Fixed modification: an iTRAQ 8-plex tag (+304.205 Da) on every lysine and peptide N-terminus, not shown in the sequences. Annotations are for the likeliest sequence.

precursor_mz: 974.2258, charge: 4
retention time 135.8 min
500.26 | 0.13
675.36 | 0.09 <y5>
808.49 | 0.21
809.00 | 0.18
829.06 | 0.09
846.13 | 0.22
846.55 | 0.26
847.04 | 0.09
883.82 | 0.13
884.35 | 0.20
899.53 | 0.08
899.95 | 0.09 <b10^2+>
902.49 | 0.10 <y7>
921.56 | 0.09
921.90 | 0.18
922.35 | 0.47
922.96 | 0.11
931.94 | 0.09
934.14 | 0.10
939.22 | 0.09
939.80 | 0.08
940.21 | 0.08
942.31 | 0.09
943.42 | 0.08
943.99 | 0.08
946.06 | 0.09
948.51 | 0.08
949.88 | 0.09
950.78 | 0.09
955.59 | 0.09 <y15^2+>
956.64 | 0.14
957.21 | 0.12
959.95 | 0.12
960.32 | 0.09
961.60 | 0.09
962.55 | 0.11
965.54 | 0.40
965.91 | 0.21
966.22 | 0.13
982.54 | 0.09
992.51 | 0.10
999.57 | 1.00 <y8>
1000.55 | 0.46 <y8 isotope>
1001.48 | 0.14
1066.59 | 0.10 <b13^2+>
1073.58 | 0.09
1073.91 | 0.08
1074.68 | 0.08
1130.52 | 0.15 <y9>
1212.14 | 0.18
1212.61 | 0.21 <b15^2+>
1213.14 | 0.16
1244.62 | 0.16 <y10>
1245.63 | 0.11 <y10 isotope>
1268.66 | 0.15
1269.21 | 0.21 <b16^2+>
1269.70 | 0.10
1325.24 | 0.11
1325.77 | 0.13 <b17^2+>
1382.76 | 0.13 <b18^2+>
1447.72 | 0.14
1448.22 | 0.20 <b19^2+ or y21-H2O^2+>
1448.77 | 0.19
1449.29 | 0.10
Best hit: ADNN(+0.98)FNKEQQN(+0.98)AFYEILNMPNLNEEQR
How sure: 10%
Other contenders: ADN(+0.98)NFNKEQQN(+0.98)AFYEILNMPNLNEEQR (10%); ADNNFN(+0.98)KEQQN(+0.98)AFYEILNMPNLNEEQR (10%); ADNNFNKEQQ(+0.98)N(+0.98)AFYEILNMPNLNEEQR (5%)

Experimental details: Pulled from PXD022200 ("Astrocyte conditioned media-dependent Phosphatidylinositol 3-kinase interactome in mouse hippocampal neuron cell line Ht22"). The sample material stems from Mus musculus. Sample conditions: strain: Ht22; material: cells; extract: PI3K p85 immunoprecipitate; mixed channels: astrocyte conditioned media x3, cell-free media x3, blocking-peptide negative control. Proteolysis was carried out with trypsin. MS2 spectra: CID, acquired on Orbitrap Fusion. Fragment tolerance: 0.5 m/z.